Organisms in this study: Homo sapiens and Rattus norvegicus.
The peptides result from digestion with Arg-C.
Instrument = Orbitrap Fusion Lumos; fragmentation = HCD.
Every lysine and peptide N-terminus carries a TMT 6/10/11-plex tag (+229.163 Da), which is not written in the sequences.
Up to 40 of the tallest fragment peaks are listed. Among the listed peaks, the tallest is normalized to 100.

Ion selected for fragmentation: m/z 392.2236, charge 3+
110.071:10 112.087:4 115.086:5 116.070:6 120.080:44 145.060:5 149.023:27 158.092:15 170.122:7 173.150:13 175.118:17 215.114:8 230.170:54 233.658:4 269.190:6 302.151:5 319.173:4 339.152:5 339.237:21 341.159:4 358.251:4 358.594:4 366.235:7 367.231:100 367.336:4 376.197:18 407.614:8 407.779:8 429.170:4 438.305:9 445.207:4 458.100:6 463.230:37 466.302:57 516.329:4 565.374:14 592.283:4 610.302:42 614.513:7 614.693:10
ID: HVVFSGSGR 99%
Modified residues: only the fixed ones; Chemical formula: C49[13C]4H84N15[15N]O14; Explained intensity: 77%; Bonds covered: 7 of 8; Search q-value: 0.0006; Precursor neutral mass: 1173.649 Da; Order not fixed by the main ion series: S7-G8
Marked peaks: 175.118 is y1+; 319.173 is y3+; 376.197 is y4+; 463.230 is y5+; 610.302 is y6+; 367.231 is b1+; 466.302 is b2+; 233.658 is b2++; 565.374 is b3+; 158.092 is y1-NH3+; 215.114 is y2-NH3+; 302.151 is y3-NH3+; 592.283 is y6-H2O+; 339.237 is a1+; 438.305 is a2+; 145.060 is internal SG; 110.071 is imm H; 112.087 is imm R-NH3; 120.080 is imm F; 230.170 is tag ion